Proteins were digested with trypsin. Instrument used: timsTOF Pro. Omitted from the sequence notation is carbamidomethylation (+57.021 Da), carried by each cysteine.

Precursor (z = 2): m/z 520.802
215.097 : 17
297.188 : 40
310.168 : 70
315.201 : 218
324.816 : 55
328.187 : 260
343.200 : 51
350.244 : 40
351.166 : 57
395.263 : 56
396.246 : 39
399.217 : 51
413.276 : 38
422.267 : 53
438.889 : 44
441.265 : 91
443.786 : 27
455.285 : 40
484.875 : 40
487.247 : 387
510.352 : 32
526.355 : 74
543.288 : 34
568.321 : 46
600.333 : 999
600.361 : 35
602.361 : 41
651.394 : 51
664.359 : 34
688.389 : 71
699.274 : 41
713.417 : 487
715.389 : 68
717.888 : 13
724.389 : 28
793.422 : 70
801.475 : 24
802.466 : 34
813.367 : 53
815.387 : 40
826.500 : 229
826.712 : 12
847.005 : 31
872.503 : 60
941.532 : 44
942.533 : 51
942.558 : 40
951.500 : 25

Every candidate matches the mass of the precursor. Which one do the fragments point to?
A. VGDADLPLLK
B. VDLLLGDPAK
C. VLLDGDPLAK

Choose B, VDLLLGDPAK. Matched b and y fragment ions: 1 for A, 8 for B and 3 for C.

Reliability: 0.99
Fragment ions: 315.20: y3; 487.25: y5; 600.33: y6; 713.42: y7; 826.50: y8; 941.53: y9; 328.19: b3; 441.27: b4; 297.19: y3-H2O; 413.28: a4; 455.29: int DLLL; 942.53: y9 iso1